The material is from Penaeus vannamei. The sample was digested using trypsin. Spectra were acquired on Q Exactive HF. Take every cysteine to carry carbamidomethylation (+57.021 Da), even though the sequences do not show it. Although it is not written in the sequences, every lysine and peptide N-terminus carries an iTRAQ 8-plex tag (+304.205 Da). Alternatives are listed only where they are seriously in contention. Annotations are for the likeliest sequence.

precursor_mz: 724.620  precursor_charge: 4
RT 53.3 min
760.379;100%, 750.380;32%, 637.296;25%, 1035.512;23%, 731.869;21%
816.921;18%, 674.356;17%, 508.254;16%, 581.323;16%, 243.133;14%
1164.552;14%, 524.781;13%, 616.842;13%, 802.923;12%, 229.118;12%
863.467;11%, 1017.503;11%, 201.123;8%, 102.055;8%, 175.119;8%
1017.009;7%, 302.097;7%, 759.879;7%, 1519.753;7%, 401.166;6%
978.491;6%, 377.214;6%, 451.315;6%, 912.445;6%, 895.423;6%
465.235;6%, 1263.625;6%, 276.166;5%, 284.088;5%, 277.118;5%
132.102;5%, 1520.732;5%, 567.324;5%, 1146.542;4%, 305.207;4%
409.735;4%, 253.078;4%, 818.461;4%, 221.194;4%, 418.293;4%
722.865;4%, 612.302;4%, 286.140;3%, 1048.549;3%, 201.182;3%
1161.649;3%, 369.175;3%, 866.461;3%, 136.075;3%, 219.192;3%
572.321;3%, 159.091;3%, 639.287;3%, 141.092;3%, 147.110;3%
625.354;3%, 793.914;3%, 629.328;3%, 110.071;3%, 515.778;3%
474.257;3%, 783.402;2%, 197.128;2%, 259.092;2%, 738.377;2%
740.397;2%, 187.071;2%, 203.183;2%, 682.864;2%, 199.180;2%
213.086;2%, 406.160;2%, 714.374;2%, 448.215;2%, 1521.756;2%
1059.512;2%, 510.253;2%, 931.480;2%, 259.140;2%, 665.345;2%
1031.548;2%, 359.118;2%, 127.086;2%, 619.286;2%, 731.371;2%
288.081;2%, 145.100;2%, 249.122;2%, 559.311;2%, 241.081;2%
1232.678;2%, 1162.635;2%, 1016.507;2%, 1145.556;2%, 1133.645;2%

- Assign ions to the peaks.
  - 175.119: y1+ +R
- 276.166: y2+ +T
- 377.214: y3+ +T
- 508.254: y4+ +M
- 637.296: y5+ +E
- 750.380: y6+ +I
- 863.467: y7+ +I
- 978.491: y8+ +D
- 1035.512: y9+ +G
- 1164.552: y10+ +E
- 1263.625: y11+ +V
- 418.293: b1+ +L
- 818.461: b4+ +RED
- 409.735: b4++
- 474.257: b5++ +E
- 1048.549: b6+ +T
- 524.781: b6++
- 1161.649: b7+ +I
- 581.323: b7++
- 1232.678: b8+ +A
- 616.842: b8++
- 674.356: b9++ +D
- 731.869: b10++ +N[Deamidated]
- 1519.753: b11+ +G
- 760.379: b11++
- 816.921: b12++ +I
- 866.461: b13++ +V
- 1017.009: b16++ +EGD
- 259.140: y2-NH3+
- 619.286: y5-H2O+
- 1017.503: y9-H2O+
- 1146.542: y10-H2O+
- 515.778: b6-H2O++
- 572.321: b7-H2O++
- 665.345: b9-H2O++
- 722.865: b10-H2O++
- 1133.645: a7+
- 187.071: int. AD
- 201.123: int. VE-CO
- 229.118: int. VE
- 243.133: int. IE
- 286.140: int. N[Deamidated]GI
- 288.081: int. DN[Deamidated]G
- 302.097: int. ADN[Deamidated]
- 359.118: int. ADN[Deamidated]G
- 401.166: int. DN[Deamidated]GI
- 102.055: immonium E

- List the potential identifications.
  LREDETIADN[Deamidated]GIVEGDIIEMTTR (0.98)